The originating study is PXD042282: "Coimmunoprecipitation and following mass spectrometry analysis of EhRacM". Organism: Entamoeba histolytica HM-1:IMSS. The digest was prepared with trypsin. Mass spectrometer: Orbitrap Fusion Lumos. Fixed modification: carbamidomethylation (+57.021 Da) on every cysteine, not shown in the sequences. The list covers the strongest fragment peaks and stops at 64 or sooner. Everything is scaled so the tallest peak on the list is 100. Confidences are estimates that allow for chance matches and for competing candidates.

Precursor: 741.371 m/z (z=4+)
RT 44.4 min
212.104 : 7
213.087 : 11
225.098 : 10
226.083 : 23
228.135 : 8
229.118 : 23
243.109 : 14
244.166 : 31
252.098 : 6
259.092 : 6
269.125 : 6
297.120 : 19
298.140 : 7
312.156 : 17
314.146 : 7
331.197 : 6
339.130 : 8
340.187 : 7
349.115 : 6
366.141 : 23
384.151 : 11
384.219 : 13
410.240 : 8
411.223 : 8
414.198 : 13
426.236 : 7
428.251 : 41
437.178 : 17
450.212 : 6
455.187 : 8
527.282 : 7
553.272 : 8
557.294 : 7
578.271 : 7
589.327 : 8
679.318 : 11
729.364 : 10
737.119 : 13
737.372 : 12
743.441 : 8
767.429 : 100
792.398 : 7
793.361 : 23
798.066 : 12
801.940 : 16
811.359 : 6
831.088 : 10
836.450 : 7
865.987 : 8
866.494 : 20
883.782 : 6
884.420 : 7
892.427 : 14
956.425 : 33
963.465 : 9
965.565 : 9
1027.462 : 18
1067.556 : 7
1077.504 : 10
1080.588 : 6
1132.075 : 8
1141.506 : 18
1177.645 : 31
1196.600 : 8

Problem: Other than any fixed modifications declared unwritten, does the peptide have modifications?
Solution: The answer is no.

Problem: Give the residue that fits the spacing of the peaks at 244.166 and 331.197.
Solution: gap=87.031; residue=serine (S); residue mass=87.032

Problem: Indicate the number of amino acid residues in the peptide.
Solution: A total of 28 residues.

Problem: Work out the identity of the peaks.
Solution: PD internal at 213.087, b2-H2O at 225.098, b2-NH3 at 226.083, b2 at 243.109, y2 at 244.166, EE internal at 259.092, b3-NH3 at 297.120, PAE internal at 298.140, PDV internal at 312.156, b3 at 314.146, y3 at 331.197, PIE internal at 340.187, b4-NH3 at 384.151, y7 2+ at 384.219, y4-H2O at 410.240, y4-NH3 at 411.223, KPAE internal at 426.236, y4 at 428.251, b5-NH3 at 455.187, b6-H2O at 553.272, y5 at 557.294, y11 2+ at 589.327, p-NH3 4+ at 737.119, p-NH3 4+ isotope at 737.372, y7 at 767.429, y22 3+ at 798.066, y15 2+ at 801.940, b8-H2O at 811.359, y23 3+ at 831.088, y16 2+ at 865.987, y8 at 866.494, y25 3+ at 883.782, y9 at 965.565, y20 2+ at 1067.556, y10 at 1080.588, y21 2+ at 1132.075, y11 at 1177.645, y22 2+ at 1196.600

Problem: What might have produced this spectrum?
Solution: QNASAVEESSNDKPAEKPDVVPIEPSPK
Probability: 99%
Probable second peptide in the scan: IDINAYNTQQM(+15.99)R, 2+, precursor 741.85. Ions: b2 at 229.118, y3 at 450.212, b5 at 527.282, y4 at 578.271, y5 at 679.318, y6 at 793.361, y7 at 956.425, y8 at 1027.462, y9 at 1141.506